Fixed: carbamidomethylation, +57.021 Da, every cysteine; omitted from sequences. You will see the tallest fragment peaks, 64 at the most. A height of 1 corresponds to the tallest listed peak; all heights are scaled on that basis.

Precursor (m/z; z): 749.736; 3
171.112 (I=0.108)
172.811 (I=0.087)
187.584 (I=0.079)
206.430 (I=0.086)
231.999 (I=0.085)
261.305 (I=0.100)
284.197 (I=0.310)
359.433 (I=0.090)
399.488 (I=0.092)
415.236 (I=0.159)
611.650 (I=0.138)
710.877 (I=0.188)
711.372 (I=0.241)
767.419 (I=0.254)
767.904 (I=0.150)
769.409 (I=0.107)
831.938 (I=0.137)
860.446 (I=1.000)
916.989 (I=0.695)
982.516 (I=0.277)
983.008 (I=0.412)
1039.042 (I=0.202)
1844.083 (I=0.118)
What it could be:
1) AVLMIGEIGGEEEEKAALFIK (0.90)
Molecular formula: C101H167N23O32S; Explained intensity: 70%; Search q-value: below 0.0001; Protein: Succinate--CoA ligase [ADP-forming] subunit alpha (sucD, A0A0D8FSZ0); Residues: 206-226; Protein's organism: Ferrimicrobium acidiphilum; Order not fixed by the main ion series: A1-V2, G9-K21
Peak assignments:
m/z 710.877: y(13)++
m/z 767.419: y(14)++ +I
m/z 831.938: y(15)++ +E
m/z 860.446: y(16)++ +G
m/z 916.989: y(17)++ +I
m/z 982.516: y(18)++ +M
m/z 1039.042: y(19)++ +L
m/z 171.112: b(2) +AV
m/z 284.197: b(3) +L
m/z 415.236: b(4) +M
m/z 711.372: y(13)++ iso1

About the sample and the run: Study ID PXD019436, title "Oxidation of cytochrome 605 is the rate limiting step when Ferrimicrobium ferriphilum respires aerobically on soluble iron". Species of origin: Ferrimicrobium acidiphilum DSM 19497. Recorded for this sample: strain: DSM 19497; material: cells. Protein digestion was performed with trypsin. Spectra from Orbitrap Fusion, fragmentation method HCD.